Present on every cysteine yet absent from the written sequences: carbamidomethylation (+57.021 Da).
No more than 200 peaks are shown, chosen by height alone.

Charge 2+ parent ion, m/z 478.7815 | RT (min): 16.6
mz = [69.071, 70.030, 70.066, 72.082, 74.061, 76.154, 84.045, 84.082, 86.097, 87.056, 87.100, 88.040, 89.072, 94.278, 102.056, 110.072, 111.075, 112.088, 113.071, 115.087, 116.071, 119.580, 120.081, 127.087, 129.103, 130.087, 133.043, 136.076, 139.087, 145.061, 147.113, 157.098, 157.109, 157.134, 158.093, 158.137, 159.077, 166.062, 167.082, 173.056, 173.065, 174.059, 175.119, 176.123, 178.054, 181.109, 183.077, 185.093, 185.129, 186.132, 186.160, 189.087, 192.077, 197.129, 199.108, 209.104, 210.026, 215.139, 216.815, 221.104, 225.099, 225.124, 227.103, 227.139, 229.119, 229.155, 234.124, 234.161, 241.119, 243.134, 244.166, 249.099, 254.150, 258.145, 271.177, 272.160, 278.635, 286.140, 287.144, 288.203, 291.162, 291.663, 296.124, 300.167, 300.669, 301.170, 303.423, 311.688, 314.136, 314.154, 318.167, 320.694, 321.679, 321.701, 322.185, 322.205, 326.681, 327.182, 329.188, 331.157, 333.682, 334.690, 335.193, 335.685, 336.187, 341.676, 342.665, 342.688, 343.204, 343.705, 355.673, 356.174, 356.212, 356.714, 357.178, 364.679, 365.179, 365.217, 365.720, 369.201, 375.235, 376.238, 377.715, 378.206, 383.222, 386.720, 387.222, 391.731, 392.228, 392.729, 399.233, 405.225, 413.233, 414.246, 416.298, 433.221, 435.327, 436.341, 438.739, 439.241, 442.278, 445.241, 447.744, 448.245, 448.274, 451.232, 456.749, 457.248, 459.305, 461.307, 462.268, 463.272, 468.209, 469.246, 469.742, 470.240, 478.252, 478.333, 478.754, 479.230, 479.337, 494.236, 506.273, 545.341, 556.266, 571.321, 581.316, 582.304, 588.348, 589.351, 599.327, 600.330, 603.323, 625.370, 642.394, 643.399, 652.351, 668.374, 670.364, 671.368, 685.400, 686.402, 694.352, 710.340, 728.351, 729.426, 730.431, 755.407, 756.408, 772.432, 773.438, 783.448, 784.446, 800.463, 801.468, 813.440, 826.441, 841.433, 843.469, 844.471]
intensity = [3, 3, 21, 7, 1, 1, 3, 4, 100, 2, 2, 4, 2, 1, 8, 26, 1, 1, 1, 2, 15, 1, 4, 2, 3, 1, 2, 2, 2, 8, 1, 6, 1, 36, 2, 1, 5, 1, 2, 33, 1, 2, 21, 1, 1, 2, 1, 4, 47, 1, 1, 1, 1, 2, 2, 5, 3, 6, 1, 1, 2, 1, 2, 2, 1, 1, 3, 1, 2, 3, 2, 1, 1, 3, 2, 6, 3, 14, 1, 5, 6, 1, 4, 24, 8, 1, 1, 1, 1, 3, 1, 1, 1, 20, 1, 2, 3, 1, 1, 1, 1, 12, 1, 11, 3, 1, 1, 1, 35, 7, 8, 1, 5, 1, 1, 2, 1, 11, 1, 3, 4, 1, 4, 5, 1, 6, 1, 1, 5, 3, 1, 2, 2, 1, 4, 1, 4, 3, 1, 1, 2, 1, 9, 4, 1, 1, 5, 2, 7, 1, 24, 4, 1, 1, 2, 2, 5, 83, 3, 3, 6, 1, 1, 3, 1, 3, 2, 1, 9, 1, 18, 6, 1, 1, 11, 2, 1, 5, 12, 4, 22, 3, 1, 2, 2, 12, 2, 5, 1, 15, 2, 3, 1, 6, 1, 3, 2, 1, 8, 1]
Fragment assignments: [(70.066, "Imm-P"), (84.045, "Imm-E-H2O"), (86.097, "Imm-L/I"), (87.100, "Imm-L/I 13C"), (102.056, "Imm-E"), (112.088, "Imm-R-NH3"), (157.098, "internal SP-CO"), (157.109, "y1-H2O"), (157.134, "a2"), (158.093, "y1-NH3"), (158.137, "a2 13C"), (159.077, "internal AS"), (167.082, "internal SP-H2O"), (175.119, "y1"), (176.123, "y1 13C"), (185.093, "internal SP"), (185.129, "b2"), (186.132, "b2 13C"), (199.108, "internal PE-CO"), (227.103, "internal PE"), (244.166, "a3"), (254.150, "b3-H2O"), (271.177, "y2-NH3"), (272.160, "b3"), (288.203, "y2"), (296.124, "internal SPE-H2O"), (314.136, "internal SPE"), (334.690, "y5-NH3 2+"), (335.193, "y5-NH3 2+ 13C"), (343.204, "y5 2+"), (343.705, "y5 2+ 13C"), (377.715, "y6-H2O 2+"), (378.206, "y6-NH3 2+"), (386.720, "y6 2+"), (387.222, "y6 2+ 13C"), (413.233, "y7-H2O 2+"), (442.278, "y3-NH3"), (459.305, "y3"), (571.321, "y4-NH3"), (588.348, "y4"), (589.351, "y4 13C"), (668.374, "y5-NH3"), (685.400, "y5"), (686.402, "y5 13C"), (755.407, "y6-NH3"), (756.408, "y6-NH3 13C"), (772.432, "y6"), (773.438, "y6 13C"), (826.441, "y7-NH3"), (843.469, "y7"), (844.471, "y7 13C")]
Proposed peptide: IASPEK[Carbamyl]IR, probability 90%
Elemental formula: C41H73N13O13; Calculated monoisotopic mass: 955.5451 Da; Bonds covered: 7 of 7; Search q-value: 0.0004; Protein's organism: Candidatus Nitrospira; Observed mass: 955.548 Da

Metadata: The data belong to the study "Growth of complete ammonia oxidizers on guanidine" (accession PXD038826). Organism of origin: Candidatus Nitrospira inopinata. The sample was digested using trypsin. The instrument in this experiment was Q Exactive HF; ions were fragmented by HCD.